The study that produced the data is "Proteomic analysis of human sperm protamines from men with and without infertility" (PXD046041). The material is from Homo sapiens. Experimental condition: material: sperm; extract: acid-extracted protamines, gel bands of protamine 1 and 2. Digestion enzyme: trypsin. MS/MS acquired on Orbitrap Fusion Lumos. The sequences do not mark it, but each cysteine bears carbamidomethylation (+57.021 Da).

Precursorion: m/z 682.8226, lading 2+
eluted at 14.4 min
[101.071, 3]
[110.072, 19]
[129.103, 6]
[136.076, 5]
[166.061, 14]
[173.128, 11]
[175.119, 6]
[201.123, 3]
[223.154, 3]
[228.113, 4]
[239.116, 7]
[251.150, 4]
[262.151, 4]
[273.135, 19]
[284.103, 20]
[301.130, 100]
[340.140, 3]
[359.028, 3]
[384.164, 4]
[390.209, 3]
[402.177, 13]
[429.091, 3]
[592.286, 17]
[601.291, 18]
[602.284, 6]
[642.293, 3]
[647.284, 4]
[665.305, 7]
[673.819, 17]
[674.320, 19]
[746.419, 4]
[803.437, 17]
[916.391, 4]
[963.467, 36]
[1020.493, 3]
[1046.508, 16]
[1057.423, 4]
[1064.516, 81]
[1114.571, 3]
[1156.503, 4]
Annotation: 175.119 y1 +R | 262.151 y2 +S | 746.419 y7 | 803.437 y8 +G | 963.467 y9 +C | 1064.516 y10 +T | 601.291 y11(2+) +H | 301.130 b2 +YH | 402.177 b3 +T | 1046.508 y10-H2O | 592.286 y11-H2O(2+) | 384.164 b3-H2O | 273.135 a2 | 673.819 parent-H2O(2+) | 173.128 internal SL-CO | 201.123 internal SL | 239.116 internal HT | 110.072 imm. H | 136.076 imm. Y | 674.320 parent-H2O(2+) M+1
Match: YHTCGGSLLNSR (very high)
Elemental formula: C56H89N19O19S; Theoretical neutral mass: 1363.6303 Da; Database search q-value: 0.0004